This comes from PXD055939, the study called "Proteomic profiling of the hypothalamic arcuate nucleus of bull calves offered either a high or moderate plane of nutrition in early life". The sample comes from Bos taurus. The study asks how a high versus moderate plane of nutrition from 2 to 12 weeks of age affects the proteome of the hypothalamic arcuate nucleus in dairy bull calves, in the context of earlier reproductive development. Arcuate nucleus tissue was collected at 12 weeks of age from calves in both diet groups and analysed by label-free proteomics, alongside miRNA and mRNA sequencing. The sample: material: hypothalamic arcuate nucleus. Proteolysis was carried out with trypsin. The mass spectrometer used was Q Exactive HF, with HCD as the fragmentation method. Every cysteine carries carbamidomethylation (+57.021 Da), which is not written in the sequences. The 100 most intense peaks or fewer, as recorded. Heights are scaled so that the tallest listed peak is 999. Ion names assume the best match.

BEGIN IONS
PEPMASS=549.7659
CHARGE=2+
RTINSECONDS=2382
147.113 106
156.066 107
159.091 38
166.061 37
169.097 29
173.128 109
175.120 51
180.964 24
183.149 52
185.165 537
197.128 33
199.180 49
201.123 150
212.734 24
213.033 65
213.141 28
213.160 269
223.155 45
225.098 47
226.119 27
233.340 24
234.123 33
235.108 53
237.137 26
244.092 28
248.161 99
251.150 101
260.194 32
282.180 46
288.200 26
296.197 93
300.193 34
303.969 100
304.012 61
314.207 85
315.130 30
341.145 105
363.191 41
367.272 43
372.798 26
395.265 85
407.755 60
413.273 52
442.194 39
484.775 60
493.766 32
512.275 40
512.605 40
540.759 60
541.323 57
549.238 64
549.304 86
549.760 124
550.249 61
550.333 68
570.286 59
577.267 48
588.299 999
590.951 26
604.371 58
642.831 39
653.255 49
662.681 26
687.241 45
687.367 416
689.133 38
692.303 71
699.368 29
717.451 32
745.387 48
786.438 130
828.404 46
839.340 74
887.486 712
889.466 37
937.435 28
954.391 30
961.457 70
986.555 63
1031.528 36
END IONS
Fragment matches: 147.113: y1 +K, 260.194: y2 +I, 745.387: y6, 961.457: y8 +SE, 225.098: b2 +HS, 653.255: b6, 839.340: b7 +W, 540.759: parent-H2O++, 549.760: parent++, 159.091: immonium W
ID: HSEPSDWIK [probable, 90%]
Mods: none
Chemical formula: C49H71N13O16
Share of listed intensity explained: 9%
Bonds covered: 6 of 8
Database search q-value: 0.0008
Protein's organism: Bos taurus
Precursor neutral mass: 1097.517 Da
Looks chimeric with: IVTVVPQDTK (2+), giving 213.160: b2, 248.161: y2, 314.207: b3, 413.273: b4, 588.299: y5, 687.367: y6, 786.438: y7, 887.486: y8, 986.555: y9